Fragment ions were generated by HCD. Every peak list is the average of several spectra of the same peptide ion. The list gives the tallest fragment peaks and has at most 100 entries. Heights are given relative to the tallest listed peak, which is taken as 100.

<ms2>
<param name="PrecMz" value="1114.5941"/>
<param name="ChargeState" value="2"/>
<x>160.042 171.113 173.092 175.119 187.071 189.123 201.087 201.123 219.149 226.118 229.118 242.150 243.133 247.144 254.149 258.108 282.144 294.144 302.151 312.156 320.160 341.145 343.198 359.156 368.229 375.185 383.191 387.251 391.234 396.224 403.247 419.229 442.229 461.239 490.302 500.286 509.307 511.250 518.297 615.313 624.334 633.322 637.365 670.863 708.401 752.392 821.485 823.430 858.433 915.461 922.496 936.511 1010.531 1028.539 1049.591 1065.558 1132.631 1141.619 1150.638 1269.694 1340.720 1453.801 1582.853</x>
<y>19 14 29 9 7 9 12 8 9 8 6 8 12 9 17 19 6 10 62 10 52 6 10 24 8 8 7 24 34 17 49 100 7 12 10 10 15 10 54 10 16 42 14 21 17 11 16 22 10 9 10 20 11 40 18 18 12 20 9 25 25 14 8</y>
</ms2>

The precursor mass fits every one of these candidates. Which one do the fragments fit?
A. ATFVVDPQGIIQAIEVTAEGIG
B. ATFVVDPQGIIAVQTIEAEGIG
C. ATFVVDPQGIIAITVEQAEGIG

A (ATFVVDPQGIIQAIEVTAEGIG). The b and y ions that match come to 15 for A, 11 for B and 11 for C.

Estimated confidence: high, 99%
Ions assigned: y2-18 at 171.113, b2 at 173.092, internal EG at 187.071, y2 at 189.123, internal AE at 201.087, internal VT at 201.123, internal FV-28 at 219.149, internal PQ at 226.118, internal EV at 229.118, internal IQ at 242.150, internal IE at 243.133, internal FV at 247.144, internal AEG at 258.108, b3-18 at 302.151, internal VDP at 312.156, b3 at 320.160, internal DPQ at 341.145, internal TAEG at 359.156, y4 at 375.185, a4 at 391.234, internal PQGI at 396.224, b4 at 419.229, internal QAIE at 442.229, internal FVVD at 461.239, a5 at 490.302, b5-18 at 500.286, internal PQGII at 509.307, b5 at 518.297, b6-18 at 615.313, b6 at 633.322, internal PQGIIQ at 637.365, b8 at 858.433, b9 at 915.461, b10-18 at 1010.531, b10 at 1028.539, b11 at 1141.619, b12 at 1269.694, b13 at 1340.720, b14 at 1453.801, b15 at 1582.853